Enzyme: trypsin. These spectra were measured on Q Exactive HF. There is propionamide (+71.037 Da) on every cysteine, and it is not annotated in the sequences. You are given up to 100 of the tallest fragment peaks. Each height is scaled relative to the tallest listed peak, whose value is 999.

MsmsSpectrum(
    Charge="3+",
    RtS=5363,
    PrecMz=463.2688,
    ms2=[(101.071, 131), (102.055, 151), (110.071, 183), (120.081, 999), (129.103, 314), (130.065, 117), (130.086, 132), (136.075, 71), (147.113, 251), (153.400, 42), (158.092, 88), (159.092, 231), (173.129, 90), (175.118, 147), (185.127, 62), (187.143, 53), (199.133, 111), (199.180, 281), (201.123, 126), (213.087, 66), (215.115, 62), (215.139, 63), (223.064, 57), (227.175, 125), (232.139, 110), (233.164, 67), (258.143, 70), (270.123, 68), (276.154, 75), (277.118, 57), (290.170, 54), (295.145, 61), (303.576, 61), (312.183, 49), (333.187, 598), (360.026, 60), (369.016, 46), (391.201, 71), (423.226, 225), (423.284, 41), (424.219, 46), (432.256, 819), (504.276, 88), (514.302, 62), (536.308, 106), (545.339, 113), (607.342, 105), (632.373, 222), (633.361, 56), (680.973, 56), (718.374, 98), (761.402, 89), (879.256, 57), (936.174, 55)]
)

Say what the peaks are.
m/z 175.12: y1 +R
m/z 232.14: y2 +G
m/z 333.19: y3 +T
m/z 432.26: y4 +V
m/z 545.34: y5 +L
m/z 632.37: y6 +S
m/z 227.18: b2 +LL
m/z 514.30: b4 +WT
m/z 158.09: y1-NH3
m/z 215.12: y2-NH3
m/z 199.18: a2
m/z 258.14: internal VTG
m/z 102.06: imm E
m/z 159.09: imm W

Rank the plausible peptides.
  LLWTLESLVTGR, probability 99%

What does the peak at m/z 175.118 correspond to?
Ion: y1. m/z: 175.118. Corresponds to the last residue (R), charge 1+.

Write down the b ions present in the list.
b2 and b4.

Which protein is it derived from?
Aldehyde dehydrogenase family 16 member A1 (ALDH16A1, A6QR56), residues 118 to 129.